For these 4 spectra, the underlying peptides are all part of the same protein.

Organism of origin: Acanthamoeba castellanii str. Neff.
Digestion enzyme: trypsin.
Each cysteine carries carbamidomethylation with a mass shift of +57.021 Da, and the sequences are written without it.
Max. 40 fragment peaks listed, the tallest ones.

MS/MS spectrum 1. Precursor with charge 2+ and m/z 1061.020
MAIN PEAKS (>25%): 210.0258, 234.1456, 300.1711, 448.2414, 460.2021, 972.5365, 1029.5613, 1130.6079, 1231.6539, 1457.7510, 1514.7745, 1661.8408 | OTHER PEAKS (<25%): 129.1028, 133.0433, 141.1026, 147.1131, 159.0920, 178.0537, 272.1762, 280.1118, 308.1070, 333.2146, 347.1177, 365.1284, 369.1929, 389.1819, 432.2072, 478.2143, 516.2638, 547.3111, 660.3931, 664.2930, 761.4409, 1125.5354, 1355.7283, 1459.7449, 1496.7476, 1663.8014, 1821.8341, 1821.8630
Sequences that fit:
* IWCFGPETTGPNTLVDVSK | 99%
Explained peaks: 1457.7510 [y14]; 1514.7745 [y15]; 460.2021 [b3]; 300.1711 [b2]; 1029.5613 [y10]; 1130.6079 [y11]; 448.2414 [y4]; 1661.8408 [y16]; 1231.6539 [y12]; 972.5365 [y9]; 234.1456 [y2]; 272.1762 [a2]; 365.1284 [int. CFG]; 547.3111 [y5]; 133.0433 [C(cam) immonium]; 280.1118 [int. CF-CO]; 1821.8630 [y17]; 159.0920 [W immonium]; 347.1177 [int. WC]; 333.2146 [y3]; 308.1070 [int. CF]; 129.1028 [y1-H2O]; 660.3931 [y6]; 147.1131 [y1]; 761.4409 [y7]; 432.2072 [a3]; 664.2930 [b5]

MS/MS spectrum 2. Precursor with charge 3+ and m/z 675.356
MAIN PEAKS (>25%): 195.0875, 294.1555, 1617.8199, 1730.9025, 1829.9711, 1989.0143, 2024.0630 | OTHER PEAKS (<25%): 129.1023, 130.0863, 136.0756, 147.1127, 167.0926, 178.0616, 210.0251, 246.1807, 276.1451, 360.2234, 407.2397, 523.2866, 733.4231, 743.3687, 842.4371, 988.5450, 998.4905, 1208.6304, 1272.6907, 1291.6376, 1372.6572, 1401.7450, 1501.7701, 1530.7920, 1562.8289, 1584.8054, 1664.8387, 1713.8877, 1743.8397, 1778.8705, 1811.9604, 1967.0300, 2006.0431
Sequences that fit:
* GHVISEEQRPGTPLYNVK | 99%
Explained peaks: 1730.9025 [y15]; 1829.9711 [y16]; 195.0875 [b2]; 1617.8199 [y14]; 294.1555 [b3]; 2024.0630 [prec]; 167.0926 [a2]; 147.1127 [y1]; 1501.7701 [b14]; 1967.0300 [y17]; 988.5450 [y9]; 1778.8705 [b16]; 1530.7920 [y13]; 1401.7450 [y12]; 1291.6376 [b12]; 136.0756 [Y immonium]; 129.1023 [y1-H2O]; 1713.8877 [y15-NH3]; 246.1807 [y2]; 1664.8387 [b15]; 360.2234 [y3]; 130.0863 [y1-NH3]; 1811.9604 [y16-H2O]; 407.2397 [b4]; 733.4231 [y6]; 523.2866 [y4]; 276.1451 [b3-H2O]

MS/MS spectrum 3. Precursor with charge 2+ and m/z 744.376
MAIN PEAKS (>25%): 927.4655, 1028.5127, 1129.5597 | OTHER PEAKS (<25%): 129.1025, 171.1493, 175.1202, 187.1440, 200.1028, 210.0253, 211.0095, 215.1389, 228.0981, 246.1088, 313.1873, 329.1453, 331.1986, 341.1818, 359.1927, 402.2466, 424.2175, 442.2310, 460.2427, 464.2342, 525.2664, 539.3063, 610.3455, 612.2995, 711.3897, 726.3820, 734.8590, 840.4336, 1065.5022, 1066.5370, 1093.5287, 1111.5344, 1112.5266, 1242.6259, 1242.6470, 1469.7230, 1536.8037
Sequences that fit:
* SGTITTSETAHNLR | 99%
Explained peaks: 1129.5597 [y10]; 1028.5127 [y9]; 927.4655 [y8]; 246.1088 [b3]; 711.3897 [y6]; 840.4336 [y7]; 228.0981 [b3-H2O]; 539.3063 [y4]; 1242.6470 [y11]; 341.1818 [b4-H2O]; 402.2466 [y3]; 610.3455 [y5]; 442.2310 [b5-H2O]; 175.1202 [y1]; 1112.5266 [y10-NH3]; 331.1986 [a4]; 215.1389 [int. TI]; 460.2427 [b5]; 187.1440 [int. TI-CO]; 359.1927 [b4]; 464.2342 [y8++]

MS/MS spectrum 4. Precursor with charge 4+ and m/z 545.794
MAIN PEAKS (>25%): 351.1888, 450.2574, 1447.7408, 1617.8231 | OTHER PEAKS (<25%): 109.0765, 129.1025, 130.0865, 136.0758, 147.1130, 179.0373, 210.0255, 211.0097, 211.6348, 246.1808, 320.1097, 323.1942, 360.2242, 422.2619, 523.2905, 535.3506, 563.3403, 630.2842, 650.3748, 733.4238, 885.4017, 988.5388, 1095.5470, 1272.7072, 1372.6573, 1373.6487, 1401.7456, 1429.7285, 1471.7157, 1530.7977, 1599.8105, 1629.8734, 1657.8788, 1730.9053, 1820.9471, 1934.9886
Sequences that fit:
* RGHVISEEQRPGTPLYNVK | 99%
Explained peaks: 1617.8231 [y14]; 450.2574 [b4]; 351.1888 [b3]; 1447.7408 [b13]; 1730.9053 [y15]; 1657.8788 [b15]; 1530.7977 [y13]; 535.3506 [a5]; 1401.7456 [y12]; 136.0758 [Y immonium]; 422.2619 [a4]; 733.4238 [y6]; 147.1130 [y1]; 563.3403 [b5]; 1599.8105 [y14-H2O]; 1820.9471 [b16]; 1629.8734 [a15]; 129.1025 [y1-H2O]; 323.1942 [a3]; 1272.7072 [y11]; 1429.7285 [b13-H2O]; 1934.9886 [b17]; 130.0865 [y1-NH3]; 246.1808 [y2]; 360.2242 [y3]; 523.2905 [y4]; 650.3748 [b6]; 988.5388 [y9]

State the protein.
Eukaryotic translation elongation factor 2, putative (ACA1_220140, L8GT20).

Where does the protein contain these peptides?
SGTITTSETAHNLR (464-477), IWCFGPETTGPNTLVDVSK (631-649), RGHVISEEQRPGTPLYNVK (749-767), GHVISEEQRPGTPLYNVK (750-767).

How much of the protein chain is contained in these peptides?
The peptides cover 52 of the 839 residues, i.e. 6%.